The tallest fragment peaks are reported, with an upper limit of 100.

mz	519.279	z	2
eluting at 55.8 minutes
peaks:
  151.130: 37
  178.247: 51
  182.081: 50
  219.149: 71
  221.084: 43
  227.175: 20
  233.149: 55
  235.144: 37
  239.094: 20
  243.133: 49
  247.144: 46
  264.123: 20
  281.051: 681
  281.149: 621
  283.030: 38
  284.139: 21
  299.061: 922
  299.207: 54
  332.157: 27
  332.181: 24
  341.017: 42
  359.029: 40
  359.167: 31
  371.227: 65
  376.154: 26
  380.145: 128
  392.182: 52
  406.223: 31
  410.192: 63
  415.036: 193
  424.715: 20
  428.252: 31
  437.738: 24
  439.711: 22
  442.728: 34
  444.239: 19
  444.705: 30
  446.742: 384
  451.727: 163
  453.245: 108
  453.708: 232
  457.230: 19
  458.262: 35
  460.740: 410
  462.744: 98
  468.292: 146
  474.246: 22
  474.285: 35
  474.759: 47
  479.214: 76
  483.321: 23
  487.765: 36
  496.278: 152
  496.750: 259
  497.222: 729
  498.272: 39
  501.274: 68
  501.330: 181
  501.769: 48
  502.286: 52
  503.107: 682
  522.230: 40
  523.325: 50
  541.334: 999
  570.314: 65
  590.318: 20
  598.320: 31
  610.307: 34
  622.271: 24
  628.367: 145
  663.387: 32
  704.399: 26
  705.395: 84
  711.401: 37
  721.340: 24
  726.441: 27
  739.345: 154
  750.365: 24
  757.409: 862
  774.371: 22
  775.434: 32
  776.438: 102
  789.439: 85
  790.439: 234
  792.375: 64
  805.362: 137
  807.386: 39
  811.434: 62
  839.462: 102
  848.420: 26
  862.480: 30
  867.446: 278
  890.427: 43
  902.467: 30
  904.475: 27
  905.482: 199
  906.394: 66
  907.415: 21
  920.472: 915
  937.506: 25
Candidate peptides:
- GLKELSEYV [99%]
Modified residues: none
Theoretical neutral mass: 1036.5441 Da
Intensity explained: 45%
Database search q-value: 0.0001
Annotation: int(EL) 243.133, y2 281.149, b3 299.207, int(LKE) 371.227, int(SEY) 380.145, y3-H2O 392.182, y3 410.192, b4 428.252, int(KELS) 458.262, b8++ 460.740, y4-H2O 479.214, y4 497.222, b5-H2O 523.325, b5 541.334, y5 610.307, b6 628.367, y6-H2O 721.340, y6 739.345, b7 757.409, y7 867.446, b8-H2O 902.467, b8 920.472
Likely also present: VFDKTLAEL (2+, m/z 518.29): b2 247.144, y3 332.181, b6 704.399, b7 775.434, y7 789.439, b8 904.475

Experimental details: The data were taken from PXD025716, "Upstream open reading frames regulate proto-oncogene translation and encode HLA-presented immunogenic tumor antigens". Derived from Homo sapiens. Sample details: material: CD34-enriched hematopoietic progenitor cells from mobilized blood; clinical group: benign (no hematological malignancy); extract: HLA class I peptides (W6/32 immunoaffinity); method: nano-LC-MS/MS, Orbitrap Fusion Lumos, CID, positive. Data were acquired on peptides that had not been treated with a protease. Acquired with CID fragmentation.